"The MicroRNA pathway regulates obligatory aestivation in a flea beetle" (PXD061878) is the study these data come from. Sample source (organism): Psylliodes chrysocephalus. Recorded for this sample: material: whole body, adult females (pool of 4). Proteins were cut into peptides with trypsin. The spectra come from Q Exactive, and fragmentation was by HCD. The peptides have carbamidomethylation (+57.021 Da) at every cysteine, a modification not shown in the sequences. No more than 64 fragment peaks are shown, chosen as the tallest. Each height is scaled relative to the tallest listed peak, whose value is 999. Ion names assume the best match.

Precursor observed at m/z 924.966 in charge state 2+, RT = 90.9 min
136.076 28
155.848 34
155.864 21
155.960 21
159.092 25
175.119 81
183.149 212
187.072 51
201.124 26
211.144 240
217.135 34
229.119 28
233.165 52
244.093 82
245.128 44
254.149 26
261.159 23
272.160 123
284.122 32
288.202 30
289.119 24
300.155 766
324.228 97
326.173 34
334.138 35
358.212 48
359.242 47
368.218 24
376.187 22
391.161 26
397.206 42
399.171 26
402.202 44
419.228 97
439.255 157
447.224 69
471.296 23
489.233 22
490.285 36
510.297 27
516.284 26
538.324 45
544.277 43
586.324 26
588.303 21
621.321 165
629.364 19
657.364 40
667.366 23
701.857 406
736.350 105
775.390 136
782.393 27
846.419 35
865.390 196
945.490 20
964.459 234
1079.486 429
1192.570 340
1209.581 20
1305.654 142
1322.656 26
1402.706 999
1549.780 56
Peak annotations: 175.119 -> y_1+ +R, 288.202 -> y_2+ +L, 359.242 -> y_3+ +A, 490.285 -> y_4+ +M, 621.321 -> y_5+ +M, 736.350 -> y_6+ +D, 865.390 -> y_7+ +E, 964.459 -> y_8+ +V, 1079.486 -> y_9+ +D, 1192.570 -> y_10+ +L, 1305.654 -> y_11+ +L, 1402.706 -> y_12+ +P, 701.857 -> y_12++, 1549.780 -> y_13+ +F, 775.390 -> y_13++, 187.072 -> b_2+ +AD, 300.155 -> b_3+ +I, 447.224 -> b_4+ +F, 544.277 -> b_5+ +P, 657.364 -> b_6+ +L, 272.160 -> a_3+, 419.228 -> a_4+, 516.284 -> a_5+, 629.364 -> a_6+, 183.149 -> internal PL-CO, 201.124 -> internal DI-CO, 211.144 -> internal PL, 217.135 -> internal FP-CO, 229.119 -> internal DI, 233.165 -> internal IF-CO, 245.128 -> internal FP, 261.159 -> internal IF, 324.228 -> internal PLL, 358.212 -> internal IFP, 376.187 -> internal DIF, 439.255 -> internal PLLD, 471.296 -> internal IFPL, 538.324 -> internal PLLDV, 667.366 -> internal PLLDVE
Call: ADIFPLLDVEDMMALR (near certain, 99%)
Modifications: none
Molecular formula: C82H133N19O25S2
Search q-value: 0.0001
Protein match: Calponin-homology (CH) domain-containing protein (PSYICH_LOCUS10313, A0A9P0CZX9)
Protein positions: 3576-3591
Order not shown by the fragments: A1-D2